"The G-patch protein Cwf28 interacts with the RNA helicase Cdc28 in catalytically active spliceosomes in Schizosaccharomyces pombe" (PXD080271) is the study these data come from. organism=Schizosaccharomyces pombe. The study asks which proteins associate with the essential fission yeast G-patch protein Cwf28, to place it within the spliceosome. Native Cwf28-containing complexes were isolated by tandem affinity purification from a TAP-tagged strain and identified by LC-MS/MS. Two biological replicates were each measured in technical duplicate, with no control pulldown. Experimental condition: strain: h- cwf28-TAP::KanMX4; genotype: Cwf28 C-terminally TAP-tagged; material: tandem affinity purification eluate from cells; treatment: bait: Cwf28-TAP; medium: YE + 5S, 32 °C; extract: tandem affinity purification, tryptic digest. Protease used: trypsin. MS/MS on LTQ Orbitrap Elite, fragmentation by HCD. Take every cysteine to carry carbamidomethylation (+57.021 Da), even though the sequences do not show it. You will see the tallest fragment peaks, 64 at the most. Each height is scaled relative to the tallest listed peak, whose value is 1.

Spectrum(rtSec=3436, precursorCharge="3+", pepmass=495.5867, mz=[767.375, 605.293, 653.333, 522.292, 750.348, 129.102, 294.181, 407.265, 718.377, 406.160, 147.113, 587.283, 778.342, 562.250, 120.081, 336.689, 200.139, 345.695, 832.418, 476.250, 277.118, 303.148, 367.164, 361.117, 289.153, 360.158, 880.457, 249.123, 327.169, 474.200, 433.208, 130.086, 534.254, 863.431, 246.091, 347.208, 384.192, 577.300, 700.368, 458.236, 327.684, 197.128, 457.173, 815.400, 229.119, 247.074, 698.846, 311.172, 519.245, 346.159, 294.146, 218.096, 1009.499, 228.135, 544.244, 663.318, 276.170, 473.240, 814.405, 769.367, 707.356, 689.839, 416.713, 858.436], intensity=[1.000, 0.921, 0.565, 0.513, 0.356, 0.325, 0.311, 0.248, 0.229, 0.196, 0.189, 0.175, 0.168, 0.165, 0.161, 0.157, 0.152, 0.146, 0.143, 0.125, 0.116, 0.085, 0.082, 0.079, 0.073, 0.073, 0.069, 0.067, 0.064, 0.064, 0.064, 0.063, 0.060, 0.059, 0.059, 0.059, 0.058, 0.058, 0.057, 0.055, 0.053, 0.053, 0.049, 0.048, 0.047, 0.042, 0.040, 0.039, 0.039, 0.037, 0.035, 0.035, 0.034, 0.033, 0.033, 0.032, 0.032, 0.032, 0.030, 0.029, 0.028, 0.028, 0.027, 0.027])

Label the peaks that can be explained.
120.081,immonium F
129.102,y1-18
130.086,y1-17
147.113,y1
200.139,b2
218.096,internal NM-28
228.135,internal IN
229.119,internal DL
246.091,internal NM
247.074,internal MD
249.123,internal FE-28
276.170,y2-18
277.118,internal FE
294.146,b5-18(2+)
294.181,y2
303.148,b5(2+)
327.169,y5(2+)
347.208,b3
360.158,internal MDL
361.117,internal NMD
384.192,y6(2+)
406.160,internal FEE
407.265,y3
416.713,b7(2+)
458.236,b4-18
474.200,internal INMD
476.250,b4
519.245,internal FEEI
522.292,y4
534.254,internal KFEE
577.300,a5
587.283,b5-18
605.293,b5
653.333,y5
698.846,y11-17(2+)
700.368,b6-18
707.356,y11(2+)
718.377,b6
750.348,y6-17
767.375,y6
814.405,b7-18
815.400,b7-17
832.418,b7
863.431,y7-17
880.457,y7
1009.499,y8

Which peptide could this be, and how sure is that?
AKFEEINMDLFK (prob. 99%)

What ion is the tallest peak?
The peak at m/z 767.375 comes from y6, that is, the last 6 residues (NMDLFK), charge 1+.

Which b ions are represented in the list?
b2, b3, b4, b5, b6 and b7.